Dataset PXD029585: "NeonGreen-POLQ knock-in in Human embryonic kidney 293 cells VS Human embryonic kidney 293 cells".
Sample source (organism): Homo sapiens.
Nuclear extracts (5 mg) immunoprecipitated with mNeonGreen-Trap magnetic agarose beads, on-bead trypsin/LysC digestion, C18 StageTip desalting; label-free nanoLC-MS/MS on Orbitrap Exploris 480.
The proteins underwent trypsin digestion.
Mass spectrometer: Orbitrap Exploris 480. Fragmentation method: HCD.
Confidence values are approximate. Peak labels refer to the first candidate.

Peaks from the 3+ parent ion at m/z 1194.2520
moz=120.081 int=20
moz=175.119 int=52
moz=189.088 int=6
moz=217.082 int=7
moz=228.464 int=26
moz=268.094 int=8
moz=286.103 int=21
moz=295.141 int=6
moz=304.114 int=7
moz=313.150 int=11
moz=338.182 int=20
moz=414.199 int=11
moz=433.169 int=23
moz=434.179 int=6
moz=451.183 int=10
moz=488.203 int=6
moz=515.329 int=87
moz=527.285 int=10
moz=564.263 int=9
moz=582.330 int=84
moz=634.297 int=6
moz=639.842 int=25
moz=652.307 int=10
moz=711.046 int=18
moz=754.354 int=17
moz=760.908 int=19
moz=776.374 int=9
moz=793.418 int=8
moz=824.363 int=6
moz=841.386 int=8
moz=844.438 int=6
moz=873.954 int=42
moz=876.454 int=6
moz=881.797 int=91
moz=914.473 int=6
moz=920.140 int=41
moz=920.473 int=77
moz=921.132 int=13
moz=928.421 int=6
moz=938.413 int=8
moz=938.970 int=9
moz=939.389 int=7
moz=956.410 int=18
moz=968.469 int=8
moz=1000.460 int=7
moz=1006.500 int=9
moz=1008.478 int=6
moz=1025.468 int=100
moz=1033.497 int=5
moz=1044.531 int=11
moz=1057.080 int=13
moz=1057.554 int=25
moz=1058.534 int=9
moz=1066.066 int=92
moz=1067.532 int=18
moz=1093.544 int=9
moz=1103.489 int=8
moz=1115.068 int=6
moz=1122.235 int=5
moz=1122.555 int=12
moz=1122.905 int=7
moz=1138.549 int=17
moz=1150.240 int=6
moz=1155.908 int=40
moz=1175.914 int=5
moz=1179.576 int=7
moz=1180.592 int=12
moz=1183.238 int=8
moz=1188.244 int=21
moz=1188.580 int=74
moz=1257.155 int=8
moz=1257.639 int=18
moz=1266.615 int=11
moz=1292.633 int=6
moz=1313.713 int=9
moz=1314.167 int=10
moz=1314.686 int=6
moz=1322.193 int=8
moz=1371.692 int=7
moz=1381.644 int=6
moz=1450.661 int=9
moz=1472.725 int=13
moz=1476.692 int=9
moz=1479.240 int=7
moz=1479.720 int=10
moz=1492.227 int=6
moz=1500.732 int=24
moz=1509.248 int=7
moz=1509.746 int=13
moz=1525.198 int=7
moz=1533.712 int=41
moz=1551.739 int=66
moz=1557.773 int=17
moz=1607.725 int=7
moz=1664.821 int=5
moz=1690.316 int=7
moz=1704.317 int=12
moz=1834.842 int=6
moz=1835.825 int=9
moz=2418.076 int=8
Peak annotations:
175.119 y1 +R
515.329 y5
793.418 y7 +YD
582.330 y10 2+ +LTR
639.842 y11 2+ +D
760.908 y13 2+ +LE
873.954 y15 2+ +PE
1066.066 y18 2+ +VRE
1322.193 y23 2+
1509.248 y27 2+
1122.235 y30 3+ +SFL
1155.908 y31 3+ +T
217.082 b2 +DT
304.114 b3 +S
451.183 b4 +F
564.263 b5 +L
1834.842 b17
2418.076 b22
1533.712 b27 2+
1057.554 y18-NH3 2+
1115.068 y19-NH3 2+
1500.732 y27-NH3 2+
286.103 b3-H2O
433.169 b4-H2O
1525.198 b27-NH3 2+
189.088 a2
1188.244 p-H2O 3+
1188.580 p-NH3 3+
120.081 imm(F)
1509.746 y27 2+ 13C
Best hit: DTSFLGSDDIGNIDVREPELEDLTRYDVGAIR
Confidence: 0.90
Could also be: none in contention
PTMs: none
Calculated mass: 3579.7329 Da
Error: +0.4 ppm
Intensity explained: 44%
Cleavages seen: 14 of 31
Source protein: E3 SUMO-protein ligase RanBP2 (RANBP2, P49792)
Position in protein: 397-428
Protein's organism: Homo sapiens
Precursor neutral mass: 3579.734 Da